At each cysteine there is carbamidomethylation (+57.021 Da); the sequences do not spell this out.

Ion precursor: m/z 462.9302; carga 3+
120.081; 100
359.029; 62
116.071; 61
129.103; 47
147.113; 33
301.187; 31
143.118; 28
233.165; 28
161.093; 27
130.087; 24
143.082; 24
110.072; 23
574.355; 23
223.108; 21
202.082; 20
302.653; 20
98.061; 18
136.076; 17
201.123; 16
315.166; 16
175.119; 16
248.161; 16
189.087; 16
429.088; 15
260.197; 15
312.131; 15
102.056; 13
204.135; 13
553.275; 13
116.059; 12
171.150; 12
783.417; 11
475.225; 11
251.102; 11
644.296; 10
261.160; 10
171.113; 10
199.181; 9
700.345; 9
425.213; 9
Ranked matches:
1. SSHLQFLSNILK, very strong
Modified residues: none
Molecular formula: C63H103N17O18
Theoretical neutral mass: 1385.7667 Da
Cleavages seen: 7 of 11
Species: Echinococcus multilocularis
Precursor neutral mass: 1385.769 Da
Assignments: 120.081 = imm F, 129.103 = y1-18, 147.113 = y1, 130.087 = y1-17, 110.072 = imm H, 574.355 = y5, 315.166 = internal LSN, 260.197 = y2, 312.131 = b3, 553.275 = b5, 700.345 = b6, 425.213 = b4

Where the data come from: Sample from Echinococcus multilocularis. Enzyme used for proteolysis: trypsin. Precursors were fragmented using HCD.